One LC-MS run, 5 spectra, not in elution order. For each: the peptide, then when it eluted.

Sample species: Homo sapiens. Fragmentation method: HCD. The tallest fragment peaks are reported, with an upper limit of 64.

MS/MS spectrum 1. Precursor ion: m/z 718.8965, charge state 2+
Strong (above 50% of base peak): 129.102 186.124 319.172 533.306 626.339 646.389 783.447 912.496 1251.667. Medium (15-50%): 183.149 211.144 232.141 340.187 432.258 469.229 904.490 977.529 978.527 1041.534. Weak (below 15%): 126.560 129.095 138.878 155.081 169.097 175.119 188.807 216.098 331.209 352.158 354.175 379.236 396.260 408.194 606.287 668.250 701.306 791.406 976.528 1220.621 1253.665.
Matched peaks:
- 175.12: y1
- 232.14: y2
- 319.17: y3
- 432.26: y4
- 533.31: y5
- 646.39: y6
- 783.45: y7
- 912.50: y8
- 1041.53: y9
- 1251.67: y11
- 626.34: y11(2+)
- 186.12: b2
- 396.26: b4
- 791.41: b7
- 904.49: b8
- 169.10: b2-NH3
- 379.24: b4-NH3
- 183.15: int. PL-CO
- 211.14: int. PL
- 340.19: int. PLE
- 469.23: int. PLEE
- 606.29: int. PLEEH
Suggested sequence: GKPLEEHLTISGR (almost certain)
Elution time: 30.5 minutes

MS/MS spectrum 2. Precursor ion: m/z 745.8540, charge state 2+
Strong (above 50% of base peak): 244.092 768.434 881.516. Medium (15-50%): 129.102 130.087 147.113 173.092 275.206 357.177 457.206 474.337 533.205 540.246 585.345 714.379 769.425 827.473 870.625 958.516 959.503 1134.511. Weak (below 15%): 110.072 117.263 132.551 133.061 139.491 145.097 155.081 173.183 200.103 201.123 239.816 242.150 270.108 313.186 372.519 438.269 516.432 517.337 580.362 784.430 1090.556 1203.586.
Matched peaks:
- 147.11: y1
- 275.21: y2
- 438.27: y3
- 585.35: y4
- 714.38: y5
- 827.47: y6
- 958.52: y7
- 1203.59: y9
- 173.09: b2
- 533.21: b5
- 129.10: y1-H2O
- 130.09: y1-NH3
- 155.08: b2-H2O
- 270.11: b3-H2O
- 145.10: a2
Suggested sequence: ATDNMMLEFYKK (almost certain)
Elution time: 46.4 minutes

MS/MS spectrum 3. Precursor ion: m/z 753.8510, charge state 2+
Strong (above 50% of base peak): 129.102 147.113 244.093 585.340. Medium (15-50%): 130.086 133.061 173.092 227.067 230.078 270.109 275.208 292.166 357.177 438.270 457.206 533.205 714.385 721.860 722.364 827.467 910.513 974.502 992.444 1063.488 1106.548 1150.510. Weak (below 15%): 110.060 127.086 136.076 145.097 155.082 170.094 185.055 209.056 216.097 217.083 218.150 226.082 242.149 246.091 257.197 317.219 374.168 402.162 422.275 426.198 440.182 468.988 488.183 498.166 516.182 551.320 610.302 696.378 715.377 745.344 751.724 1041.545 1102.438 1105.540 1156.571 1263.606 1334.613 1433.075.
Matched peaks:
- 147.11: y1
- 275.21: y2
- 438.27: y3
- 585.34: y4
- 714.39: y5
- 827.47: y6
- 974.50: y7
- 1105.54: y8
- 610.30: y9(2+)
- 1334.61: y10
- 173.09: b2
- 402.16: b4
- 533.21: b5
- 129.10: y1-H2O
- 130.09: y1-NH3
- 257.20: y2-H2O
- 696.38: y5-H2O
- 1041.55: y8-CH4SO
- 155.08: b2-H2O
- 270.11: b3-H2O
- 145.10: a2
- 374.17: a4
- 745.34: prec-NH3(2+)
- 217.08: int. TD
- 230.08: int. DN
- 246.09: int. NM
- 292.17: int. YK
- 440.18: int. EFY
- 136.08: imm Y
Suggested sequence: ATDNMM[Oxidation]LEFYKK (almost certain)
Elution time: 43.1 minutes

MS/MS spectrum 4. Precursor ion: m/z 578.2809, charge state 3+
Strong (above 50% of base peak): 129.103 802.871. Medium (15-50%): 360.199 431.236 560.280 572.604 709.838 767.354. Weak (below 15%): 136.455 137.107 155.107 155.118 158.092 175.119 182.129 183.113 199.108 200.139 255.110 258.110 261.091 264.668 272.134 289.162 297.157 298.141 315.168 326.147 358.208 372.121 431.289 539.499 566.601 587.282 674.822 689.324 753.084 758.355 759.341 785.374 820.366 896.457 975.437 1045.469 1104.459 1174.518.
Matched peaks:
- 175.12: y1
- 289.16: y2
- 360.20: y3
- 431.24: y4
- 560.28: y5
- 689.32: y6
- 820.37: y7
- 709.84: y12(2+)
- 767.35: y13(2+)
- 802.87: y14(2+)
- 200.14: b2
- 315.17: b3
- 587.28: b10(2+)
- 158.09: y1-NH3
- 272.13: y2-NH3
- 758.36: y13-H2O(2+)
- 182.13: b2-H2O
- 183.11: b2-NH3
- 297.16: b3-H2O
- 298.14: b3-NH3
- 896.46: b8-NH3
- 572.60: prec-NH3(3+)
- 258.11: int. ADA
- 261.09: int. EM
Suggested sequence: KADALREEMEEAANR (almost certain)
Elution time: 34.9 minutes

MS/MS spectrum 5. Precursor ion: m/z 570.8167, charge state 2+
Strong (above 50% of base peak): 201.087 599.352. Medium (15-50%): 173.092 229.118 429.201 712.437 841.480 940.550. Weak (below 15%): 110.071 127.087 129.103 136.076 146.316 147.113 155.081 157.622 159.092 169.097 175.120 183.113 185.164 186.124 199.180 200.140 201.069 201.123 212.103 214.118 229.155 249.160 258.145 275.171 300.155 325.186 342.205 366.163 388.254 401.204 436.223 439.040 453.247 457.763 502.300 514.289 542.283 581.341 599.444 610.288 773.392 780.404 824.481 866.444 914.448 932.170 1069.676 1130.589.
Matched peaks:
- 147.11: y1
- 275.17: y2
- 388.25: y3
- 502.30: y4
- 599.35: y5
- 712.44: y6
- 841.48: y7
- 940.55: y8
- 201.09: b2
- 300.16: b3
- 429.20: b4
- 542.28: b5
- 129.10: y1-H2O
- 258.15: y2-NH3
- 173.09: a2
- 401.20: a4
- 514.29: a5
- 201.12: int. EV-CO
- 212.10: int. PN
- 229.12: int. EV
- 325.19: int. IPN
- 342.21: int. VEI
- 453.25: int. PNIQ
Suggested sequence: AEVEIPNIQK (almost certain)
Elution time: 38.6 minutes